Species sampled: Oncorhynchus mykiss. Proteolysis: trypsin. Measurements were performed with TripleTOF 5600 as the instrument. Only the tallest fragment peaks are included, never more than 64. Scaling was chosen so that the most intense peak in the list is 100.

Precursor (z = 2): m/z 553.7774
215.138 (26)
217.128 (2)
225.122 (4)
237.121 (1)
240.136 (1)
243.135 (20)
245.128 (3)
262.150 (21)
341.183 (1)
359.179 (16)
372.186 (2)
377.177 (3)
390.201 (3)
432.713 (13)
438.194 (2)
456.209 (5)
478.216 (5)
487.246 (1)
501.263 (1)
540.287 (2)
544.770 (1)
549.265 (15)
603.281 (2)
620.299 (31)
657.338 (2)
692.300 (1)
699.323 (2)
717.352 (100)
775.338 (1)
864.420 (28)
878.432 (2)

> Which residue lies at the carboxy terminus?
Arginine (R)

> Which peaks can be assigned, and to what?
262.15: y2; 377.18: y3; 549.27: y5; 620.30: y6; 717.35: y7; 359.18: y7^2+; 864.42: y8; 432.71: y8^2+; 243.14: b2; 390.20: b3; 225.12: b2-18; 215.14: a2; 544.77: p-18^2+; 245.13: FP internal; 341.18: PAAT internal; 456.21: PAATD internal

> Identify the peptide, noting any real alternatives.
EIFPAATDSR
Certainty: 99%

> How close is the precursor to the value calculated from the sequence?
Error -0.1 ppm vs. calculated m/z 553.7775.